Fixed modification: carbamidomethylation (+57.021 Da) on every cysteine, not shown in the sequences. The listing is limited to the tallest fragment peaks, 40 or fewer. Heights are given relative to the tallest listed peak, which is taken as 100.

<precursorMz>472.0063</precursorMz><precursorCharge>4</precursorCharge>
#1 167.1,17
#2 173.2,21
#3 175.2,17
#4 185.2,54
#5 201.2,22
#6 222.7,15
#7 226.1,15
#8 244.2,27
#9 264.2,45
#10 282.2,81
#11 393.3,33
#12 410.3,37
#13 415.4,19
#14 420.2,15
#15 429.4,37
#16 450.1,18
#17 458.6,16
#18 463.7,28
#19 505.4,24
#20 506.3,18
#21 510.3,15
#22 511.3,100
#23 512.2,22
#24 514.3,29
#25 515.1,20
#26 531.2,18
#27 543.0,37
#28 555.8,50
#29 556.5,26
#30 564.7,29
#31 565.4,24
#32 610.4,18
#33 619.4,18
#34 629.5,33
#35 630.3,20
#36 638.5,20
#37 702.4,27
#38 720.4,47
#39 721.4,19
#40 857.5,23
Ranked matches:
1. R[+10.0083]PELLTHSTTEVTQPR[+10.0083] (confidence 0.99)
Theoretical neutral mass: 1883.9968 Da; Bond coverage: 10 of 15; From protein: General transcription factor II-I (GTF2I, P78347); Taxon: Homo sapiens; Measured neutral mass: 1883.996 Da
Fragment annotation: 185.2 (y1); 282.2 (y2); 410.3 (y3); 511.3 (y4); 610.4 (y5); 264.2 (b2); 393.3 (b3); 619.4 (b5); 720.4 (b6); 857.5 (b7); 429.4 (b7++); 638.5 (b11++); 167.1 (y1-H2O); 702.4 (b6-H2O); 629.5 (b11-H2O++); 512.2 (y4 M+1)

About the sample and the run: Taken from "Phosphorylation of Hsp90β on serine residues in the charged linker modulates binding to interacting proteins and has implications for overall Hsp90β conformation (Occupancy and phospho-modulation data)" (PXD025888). Sample: Homo sapiens. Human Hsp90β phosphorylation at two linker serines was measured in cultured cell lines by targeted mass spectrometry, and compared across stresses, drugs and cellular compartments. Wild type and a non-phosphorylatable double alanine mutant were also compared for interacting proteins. Tandem mass spectra were obtained on Orbitrap Fusion. Fragments were measured at unit resolution, so match them within 0.5 m/z.